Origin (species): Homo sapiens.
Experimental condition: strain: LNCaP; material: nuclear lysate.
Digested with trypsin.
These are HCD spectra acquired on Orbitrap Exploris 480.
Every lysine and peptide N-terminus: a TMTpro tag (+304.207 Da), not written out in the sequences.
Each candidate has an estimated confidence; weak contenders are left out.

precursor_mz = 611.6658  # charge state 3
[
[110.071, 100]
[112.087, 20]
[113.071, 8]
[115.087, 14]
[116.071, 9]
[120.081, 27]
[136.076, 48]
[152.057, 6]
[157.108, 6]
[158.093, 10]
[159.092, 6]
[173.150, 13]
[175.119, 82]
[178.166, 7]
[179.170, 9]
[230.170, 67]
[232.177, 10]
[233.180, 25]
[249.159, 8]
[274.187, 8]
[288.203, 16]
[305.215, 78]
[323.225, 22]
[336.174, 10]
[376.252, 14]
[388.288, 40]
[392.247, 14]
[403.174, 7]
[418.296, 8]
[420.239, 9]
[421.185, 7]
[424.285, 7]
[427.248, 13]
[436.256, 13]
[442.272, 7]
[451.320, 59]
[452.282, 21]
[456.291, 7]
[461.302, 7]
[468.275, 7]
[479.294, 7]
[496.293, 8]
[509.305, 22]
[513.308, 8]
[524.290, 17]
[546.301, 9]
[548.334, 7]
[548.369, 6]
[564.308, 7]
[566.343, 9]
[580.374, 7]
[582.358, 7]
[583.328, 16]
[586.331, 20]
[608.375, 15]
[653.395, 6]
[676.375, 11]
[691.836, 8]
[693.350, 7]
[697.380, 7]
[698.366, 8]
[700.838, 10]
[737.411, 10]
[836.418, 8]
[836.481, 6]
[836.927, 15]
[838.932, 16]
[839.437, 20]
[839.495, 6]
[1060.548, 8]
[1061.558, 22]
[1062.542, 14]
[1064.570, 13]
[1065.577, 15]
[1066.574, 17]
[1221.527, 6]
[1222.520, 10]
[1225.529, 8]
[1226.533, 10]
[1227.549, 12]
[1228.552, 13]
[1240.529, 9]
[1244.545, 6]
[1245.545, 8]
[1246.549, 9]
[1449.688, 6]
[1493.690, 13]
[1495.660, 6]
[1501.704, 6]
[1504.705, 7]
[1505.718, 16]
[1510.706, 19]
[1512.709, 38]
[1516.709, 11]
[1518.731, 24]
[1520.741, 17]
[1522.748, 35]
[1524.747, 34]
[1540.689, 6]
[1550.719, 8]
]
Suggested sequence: FGVEQDRMDK (prob. 90%)
PTMs: only the fixed ones
Explained intensity: 20%
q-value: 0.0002
Protein match: Src substrate cortactin (CTTN, Q14247)
Species: Homo sapiens
Observed mass: 1831.976 Da
Peak assignments: 305.215: intact tag; 451.320: y1; 120.081: Imm-F; 509.305: b2; 452.282: b1; 112.087: Imm-R-NH3; 608.375: b3; 427.248: y4(2+); 737.411: b4; 566.343: y2; 691.836: b9(2+); 424.285: a1; 580.374: a3; 548.334: y2-H2O; 697.380: y3